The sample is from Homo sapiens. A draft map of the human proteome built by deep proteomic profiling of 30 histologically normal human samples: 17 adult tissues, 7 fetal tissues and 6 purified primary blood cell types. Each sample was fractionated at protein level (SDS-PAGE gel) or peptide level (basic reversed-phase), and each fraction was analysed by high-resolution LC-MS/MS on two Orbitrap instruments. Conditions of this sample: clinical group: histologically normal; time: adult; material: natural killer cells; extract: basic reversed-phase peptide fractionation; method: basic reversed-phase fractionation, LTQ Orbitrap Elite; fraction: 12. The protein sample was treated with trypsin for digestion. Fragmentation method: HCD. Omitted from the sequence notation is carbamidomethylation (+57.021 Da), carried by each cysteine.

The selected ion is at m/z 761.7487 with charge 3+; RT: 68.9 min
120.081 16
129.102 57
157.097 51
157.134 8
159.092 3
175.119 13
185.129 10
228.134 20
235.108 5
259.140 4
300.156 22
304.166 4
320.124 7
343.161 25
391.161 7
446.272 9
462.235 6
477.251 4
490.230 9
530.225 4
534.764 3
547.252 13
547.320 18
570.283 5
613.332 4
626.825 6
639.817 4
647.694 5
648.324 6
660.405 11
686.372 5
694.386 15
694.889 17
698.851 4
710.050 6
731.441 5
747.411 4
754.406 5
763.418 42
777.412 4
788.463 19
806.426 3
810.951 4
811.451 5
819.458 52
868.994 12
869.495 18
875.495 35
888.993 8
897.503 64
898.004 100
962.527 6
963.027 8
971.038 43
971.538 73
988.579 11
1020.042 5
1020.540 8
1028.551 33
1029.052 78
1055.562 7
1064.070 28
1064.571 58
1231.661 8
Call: [+43.0058]-LADFGVLHRNELSGALTGLTR [99%]
Elemental formula: C99H163N31O31
Monoisotopic mass: 2282.2131 Da
Bonds covered: 16 of 20
Source protein: Threonine--tRNA ligase 1, cytoplasmic (TARS1, P26639)
Residues: 434-454
Organism: Homo sapiens
Precursor neutral mass: 2282.224 Da
Fragment ions:
| m/z | ion |
|---|---|
| 120.081 | imm F |
| 129.102 | a(1) |
| 157.097 | b(1) |
| 157.134 | internal AL-CO |
| 175.119 | y(1) |
| 185.129 | internal AL |
| 228.134 | b(2) |
| 259.140 | y(2)-NH3 |
| 304.166 | internal FGV |
| 320.124 | internal DFG |
| 343.161 | b(3) |
| 391.161 | internal ADFG |
| 446.272 | y(4) |
| 462.235 | a(4) |
| 490.230 | b(4) |
| 547.252 | b(5) |
| 547.320 | y(5) |
| 639.817 | b(11)-NH3++ |
| 647.694 | y(18)+++ |
| 648.324 | b(11)++ |
| 660.405 | y(6) |
| 694.386 | y(13)++ |
| 694.889 | y(13)++ M+1 |
| 731.441 | y(7) |
| 754.406 | y(14)-NH3++ |
| 788.463 | y(8) |
| 810.951 | y(15)-NH3++ |
| 811.451 | y(15)-NH3++ M+1 |
| 819.458 | y(15)++ |
| 868.994 | y(16)++ |
| 869.495 | y(16)++ M+1 |
| 875.495 | y(9) |
| 888.993 | y(17)-NH3++ |
| 897.503 | y(17)++ |
| 898.004 | y(17)++ M+1 |
| 962.527 | y(18)-NH3++ |
| 963.027 | y(18)-NH3++ M+1 |
| 971.038 | y(18)++ |
| 971.538 | y(18)++ M+1 |
| 988.579 | y(10) |
| 1020.042 | y(19)-NH3++ |
| 1020.540 | y(19)-NH3++ M+1 |
| 1028.551 | y(19)++ |
| 1029.052 | y(19)++ M+1 |
| 1055.562 | y(20)-NH3++ |
| 1064.070 | y(20)++ |
| 1064.571 | y(20)++ M+1 |
| 1231.661 | y(12) |